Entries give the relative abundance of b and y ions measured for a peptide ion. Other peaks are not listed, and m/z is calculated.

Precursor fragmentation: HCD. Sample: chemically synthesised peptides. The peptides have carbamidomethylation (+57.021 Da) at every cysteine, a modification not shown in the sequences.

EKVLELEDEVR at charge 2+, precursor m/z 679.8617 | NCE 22
175.119 10 y1
258.145 30 b2
274.187 31 y2
357.213 70 b3
403.230 20 y3
470.297 27 b4
518.257 17 y4
551.293 2 y9 2+
599.340 19 b5
615.340 19 y10 2+
647.299 37 y5
712.424 15 b6
760.384 65 y6
841.467 8 b7
889.426 70 y7
956.494 10 b8
1002.510 100 y8
1085.536 15 b9
1101.579 87 y9
1184.604 5 b10

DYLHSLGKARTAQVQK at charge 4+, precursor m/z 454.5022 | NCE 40
147.113 100 y1
275.171 19 y2
279.098 27 b2
374.240 11 y3
451.264 20 y8 2+
475.276 46 y13 3+
512.970 4 y14 3+
515.312 9 y9 2+
529.241 5 b4
543.823 26 y10 2+
567.325 5 y15 3+
573.336 8 y5
600.365 20 y11 2+
616.273 4 b5
643.881 55 y12 2+
657.352 3 b12 2+
674.383 2 y6
712.410 8 y13 2+
721.381 8 b13 2+
830.484 3 y7
901.521 3 y8
1029.616 4 y9
1086.638 6 y10

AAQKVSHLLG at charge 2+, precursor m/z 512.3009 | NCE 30
143.081 24 b2
189.123 27 y2
271.140 13 b3
302.207 7 y3
361.701 89 b7 2+
399.235 3 b4
418.243 100 b8 2+
439.266 13 y4
441.264 13 y8 2+
474.785 40 b9 2+
476.782 16 y9 2+
498.303 7 b5
526.298 12 y5
585.336 7 b6
625.367 13 y6
722.394 61 b7
753.462 22 y7
835.478 21 b8
881.520 5 y8